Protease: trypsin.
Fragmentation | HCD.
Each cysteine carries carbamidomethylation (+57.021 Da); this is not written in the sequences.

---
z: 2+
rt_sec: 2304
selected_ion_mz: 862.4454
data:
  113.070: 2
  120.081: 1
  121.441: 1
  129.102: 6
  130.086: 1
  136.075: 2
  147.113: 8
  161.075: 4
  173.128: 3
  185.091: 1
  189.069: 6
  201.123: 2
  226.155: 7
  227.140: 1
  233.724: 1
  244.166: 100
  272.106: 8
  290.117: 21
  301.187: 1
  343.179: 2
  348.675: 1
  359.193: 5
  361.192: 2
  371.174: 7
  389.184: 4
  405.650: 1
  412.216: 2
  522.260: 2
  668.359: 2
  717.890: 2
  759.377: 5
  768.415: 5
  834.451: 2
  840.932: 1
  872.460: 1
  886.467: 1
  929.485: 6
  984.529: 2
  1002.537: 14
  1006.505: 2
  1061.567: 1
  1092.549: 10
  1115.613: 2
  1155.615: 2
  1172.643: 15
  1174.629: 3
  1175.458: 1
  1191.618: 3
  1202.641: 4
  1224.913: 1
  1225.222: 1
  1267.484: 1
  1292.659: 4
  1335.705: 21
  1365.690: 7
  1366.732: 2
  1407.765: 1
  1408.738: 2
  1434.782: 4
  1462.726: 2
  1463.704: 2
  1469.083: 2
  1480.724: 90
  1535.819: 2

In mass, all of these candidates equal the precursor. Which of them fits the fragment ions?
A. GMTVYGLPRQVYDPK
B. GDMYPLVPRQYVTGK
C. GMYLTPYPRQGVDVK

The answer is A, GMTVYGLPRQVYDPK. Match counts for b and y ions: 19 for A, 1 for B and 5 for C.

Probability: 0.99
Peaks accounted for: y1-H2O 129.10, y1-NH3 130.09, immonium Y 136.08, y1 147.11, a2 161.08, int. TV-CO 173.13, b2 189.07, int. TV 201.12, y2-H2O 226.16, y2-NH3 227.14, y2 244.17, b3-H2O 272.11, b3 290.12, y3 359.19, a4 361.19, b4-H2O 371.17, b4 389.18, y4 522.26, y11(2+) 668.36, y12(2+) 717.89, int. PRQVYD 759.38, y13(2+) 768.42, y8-H2O 984.53, y8 1002.54, y9 1115.61, y10-NH3 1155.62, y10 1172.64, b11 1202.64, y11 1335.71, b12 1365.69, y12 1434.78, b13-H2O 1462.73, b13-NH3 1463.70, b13 1480.72, y13 1535.82